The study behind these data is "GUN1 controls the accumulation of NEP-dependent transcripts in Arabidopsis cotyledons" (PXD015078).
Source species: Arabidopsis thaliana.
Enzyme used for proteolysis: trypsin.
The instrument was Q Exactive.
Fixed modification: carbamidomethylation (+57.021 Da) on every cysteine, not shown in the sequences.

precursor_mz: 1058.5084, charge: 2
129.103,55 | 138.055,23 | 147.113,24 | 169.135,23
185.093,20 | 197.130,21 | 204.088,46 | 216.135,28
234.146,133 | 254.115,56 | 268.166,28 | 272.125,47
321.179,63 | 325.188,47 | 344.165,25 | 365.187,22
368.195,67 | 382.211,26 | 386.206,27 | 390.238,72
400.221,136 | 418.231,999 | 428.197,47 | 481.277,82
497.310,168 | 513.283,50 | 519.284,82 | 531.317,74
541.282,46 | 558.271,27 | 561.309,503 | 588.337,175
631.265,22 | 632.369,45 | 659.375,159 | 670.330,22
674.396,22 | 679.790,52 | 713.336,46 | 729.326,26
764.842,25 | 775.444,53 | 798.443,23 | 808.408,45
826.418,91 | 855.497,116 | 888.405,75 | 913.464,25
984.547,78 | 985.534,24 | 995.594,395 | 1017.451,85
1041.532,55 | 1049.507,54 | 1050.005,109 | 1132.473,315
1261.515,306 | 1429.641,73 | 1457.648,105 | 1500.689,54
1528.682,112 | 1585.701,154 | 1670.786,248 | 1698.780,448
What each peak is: 147.113 -> y1 | 234.146 -> y2 | 321.179 -> y3 | 418.231 -> y4 | 531.317 -> y5 | 588.337 -> y6 | 659.375 -> y7 | 855.497 -> y9 | 984.547 -> y10 | 558.271 -> b5 | 888.405 -> b8 | 1017.451 -> b9 | 1132.473 -> b10 | 1261.515 -> b11 | 631.265 -> b11^2 | 679.790 -> b12^2 | 1457.648 -> b13 | 729.326 -> b13^2 | 1528.682 -> b14 | 764.842 -> b14^2 | 1585.701 -> b15 | 1698.780 -> b16 | 129.103 -> y1-18 | 216.135 -> y2-18 | 400.221 -> y4-18 | 541.282 -> y11-18^2 | 1670.786 -> y16-17 | 1429.641 -> a13 | 1500.689 -> a14 | 1049.507 -> p-18^2 | 1050.005 -> p-17^2 | 169.135 -> int PV-28 | 185.093 -> int PS | 197.130 -> int PV | 254.115 -> int PSS-18 | 268.166 -> int PVA | 272.125 -> int PSS | 325.188 -> int PVAG
Match: RGTNECGIEDEPVAGLPSSK
Probability: 99%
Elemental formula: C86H142N26O34S; Calculated mass: 2114.9902 Da; Precursor error: +5.7 ppm; Intensity explained: 69%; Order not shown by the fragments: R1-E5, C6-I8